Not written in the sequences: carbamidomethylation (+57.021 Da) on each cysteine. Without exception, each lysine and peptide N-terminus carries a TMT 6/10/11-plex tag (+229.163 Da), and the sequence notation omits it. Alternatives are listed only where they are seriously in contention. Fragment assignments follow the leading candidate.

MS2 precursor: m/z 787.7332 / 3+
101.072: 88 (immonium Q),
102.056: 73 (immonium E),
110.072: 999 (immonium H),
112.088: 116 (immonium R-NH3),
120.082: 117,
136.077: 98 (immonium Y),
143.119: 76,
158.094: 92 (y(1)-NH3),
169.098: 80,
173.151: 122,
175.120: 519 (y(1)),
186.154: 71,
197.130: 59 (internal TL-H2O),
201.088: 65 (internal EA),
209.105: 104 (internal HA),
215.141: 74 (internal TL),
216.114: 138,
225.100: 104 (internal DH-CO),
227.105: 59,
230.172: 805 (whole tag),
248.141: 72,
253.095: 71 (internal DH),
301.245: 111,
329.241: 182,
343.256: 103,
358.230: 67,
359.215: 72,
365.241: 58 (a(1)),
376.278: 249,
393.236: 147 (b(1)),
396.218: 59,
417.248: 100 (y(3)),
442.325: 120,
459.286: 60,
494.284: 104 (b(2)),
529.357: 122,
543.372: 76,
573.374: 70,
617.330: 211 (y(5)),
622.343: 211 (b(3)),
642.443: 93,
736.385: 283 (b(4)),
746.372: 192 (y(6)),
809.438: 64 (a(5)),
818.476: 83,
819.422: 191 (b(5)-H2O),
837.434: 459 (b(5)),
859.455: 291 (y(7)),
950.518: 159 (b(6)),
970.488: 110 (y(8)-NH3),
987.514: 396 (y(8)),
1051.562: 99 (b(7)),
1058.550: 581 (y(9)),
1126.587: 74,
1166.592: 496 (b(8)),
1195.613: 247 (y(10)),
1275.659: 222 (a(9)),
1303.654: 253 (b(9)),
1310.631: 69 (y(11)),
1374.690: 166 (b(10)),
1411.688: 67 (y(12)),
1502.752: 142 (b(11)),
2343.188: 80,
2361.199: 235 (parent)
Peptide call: YTQNTLTDHAQLEAELER - 99%
Mods: only the fixed ones
Calculated mass: 2360.1811 Da
Precursor error: -1.4 ppm
Intensity explained: 79%
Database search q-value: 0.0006
Protein: IclR family transcriptional regulator (H16_B1889, Q0K003)

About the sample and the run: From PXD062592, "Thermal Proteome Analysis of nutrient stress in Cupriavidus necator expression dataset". The specimen is from Cupriavidus necator H16. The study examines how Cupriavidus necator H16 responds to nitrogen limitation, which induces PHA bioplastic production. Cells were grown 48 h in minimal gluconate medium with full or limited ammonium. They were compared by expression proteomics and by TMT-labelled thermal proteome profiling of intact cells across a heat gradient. Sample conditions: strain: H16; material: cells. enzyme=trypsin. The instrument in this experiment was Q Exactive. Processing: isotope clusters collapsed and converted to charge 1; other peaks left as measured.